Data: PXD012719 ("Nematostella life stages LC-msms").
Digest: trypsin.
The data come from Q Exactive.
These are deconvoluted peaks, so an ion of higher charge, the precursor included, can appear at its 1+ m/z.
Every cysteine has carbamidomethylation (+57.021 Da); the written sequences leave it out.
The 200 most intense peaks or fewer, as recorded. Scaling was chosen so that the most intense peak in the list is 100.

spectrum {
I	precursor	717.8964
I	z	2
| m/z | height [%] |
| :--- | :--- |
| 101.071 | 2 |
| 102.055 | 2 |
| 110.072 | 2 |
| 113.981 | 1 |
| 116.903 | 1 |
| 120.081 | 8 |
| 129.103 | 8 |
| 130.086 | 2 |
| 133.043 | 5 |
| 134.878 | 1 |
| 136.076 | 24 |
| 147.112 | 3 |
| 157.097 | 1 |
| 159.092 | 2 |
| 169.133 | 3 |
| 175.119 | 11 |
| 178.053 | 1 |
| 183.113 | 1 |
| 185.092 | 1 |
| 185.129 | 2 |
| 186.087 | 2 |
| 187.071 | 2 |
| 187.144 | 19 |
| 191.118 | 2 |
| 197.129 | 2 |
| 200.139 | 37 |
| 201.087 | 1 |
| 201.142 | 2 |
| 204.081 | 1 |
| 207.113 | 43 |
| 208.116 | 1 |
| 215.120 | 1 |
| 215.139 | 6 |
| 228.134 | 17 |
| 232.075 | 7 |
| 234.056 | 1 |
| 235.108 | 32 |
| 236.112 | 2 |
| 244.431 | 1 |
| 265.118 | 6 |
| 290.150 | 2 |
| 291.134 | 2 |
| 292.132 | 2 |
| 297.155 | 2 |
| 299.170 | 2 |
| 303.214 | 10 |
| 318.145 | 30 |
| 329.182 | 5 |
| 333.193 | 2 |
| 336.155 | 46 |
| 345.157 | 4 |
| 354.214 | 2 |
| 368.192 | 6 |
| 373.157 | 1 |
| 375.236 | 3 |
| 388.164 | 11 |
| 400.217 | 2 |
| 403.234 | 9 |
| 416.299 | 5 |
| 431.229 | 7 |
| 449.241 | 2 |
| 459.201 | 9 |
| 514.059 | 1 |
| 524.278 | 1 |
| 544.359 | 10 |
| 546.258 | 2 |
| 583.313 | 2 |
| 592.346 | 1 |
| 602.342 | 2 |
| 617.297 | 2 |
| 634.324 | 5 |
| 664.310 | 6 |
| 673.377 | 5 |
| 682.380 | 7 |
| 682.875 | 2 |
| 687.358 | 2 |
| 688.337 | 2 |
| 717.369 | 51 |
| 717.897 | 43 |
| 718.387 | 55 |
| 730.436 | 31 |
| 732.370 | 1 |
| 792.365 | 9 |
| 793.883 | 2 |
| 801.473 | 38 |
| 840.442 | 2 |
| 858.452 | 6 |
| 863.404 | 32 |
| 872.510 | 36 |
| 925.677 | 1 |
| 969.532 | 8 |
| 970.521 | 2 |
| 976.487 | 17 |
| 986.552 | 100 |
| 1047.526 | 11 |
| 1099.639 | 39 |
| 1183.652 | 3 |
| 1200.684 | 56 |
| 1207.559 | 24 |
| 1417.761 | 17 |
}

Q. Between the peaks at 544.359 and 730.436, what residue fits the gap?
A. A residue mass of 186.079, that of tryptophan (W), matches the observed gap of 186.077.

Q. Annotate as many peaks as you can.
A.
| m/z | ion |
|---|---|
| 147.112 | y1 +K |
| 303.214 | y2 +R |
| 416.299 | y3 +L |
| 544.359 | y4 +Q |
| 730.436 | y5 +W |
| 801.473 | y6 +A |
| 872.510 | y7 +A |
| 986.552 | y8 +N |
| 1099.639 | y9 +I |
| 1200.684 | y10 +T |
| 682.380 | y11 2+ +Y |
| 235.108 | b2 +AY |
| 336.155 | b3 +T |
| 449.241 | b4 +I |
| 634.324 | b6 +NA |
| 129.103 | y1-H2O |
| 130.086 | y1-NH3 |
| 969.532 | y8-NH3 |
| 1183.652 | y10-NH3 |
| 673.377 | y11-H2O 2+ |
| 318.145 | b3-H2O |
| 431.229 | b4-H2O |
| 546.258 | b5-NH3 |
| 617.297 | b6-NH3 |
| 688.337 | b7-NH3 |
| 207.113 | a2 |
| 717.897 | p 2+ |
| 186.087 | int NA |
| 187.144 | int TI-CO |
| 197.129 | int TI-H2O |
| 200.139 | int IN-CO |
| 215.139 | int TI |
| 228.134 | int IN |
| 265.118 | int YT |
| 299.170 | int INA |
| 329.182 | int TIN |
| 400.217 | int TINA |
| 101.071 | Imm-Q |
| 136.076 | Imm-Y |
| 159.092 | Imm-W |
| 201.142 | int IN-CO M+1 |
| 208.116 | a2 M+1 |
| 236.112 | b2 M+1 |
| 682.875 | y11 2+ M+1 |

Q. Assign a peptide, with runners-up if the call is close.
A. AYTINAAWQLRK
Match confidence: 0.99
Competing matches: n/a

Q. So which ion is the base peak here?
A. m/z 986.552 is labelled y8, which refers to the last 8 residues (NAAWQLRK), charge 1+.

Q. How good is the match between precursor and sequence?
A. Calculated m/z: 717.8962; error: +0.2 ppm.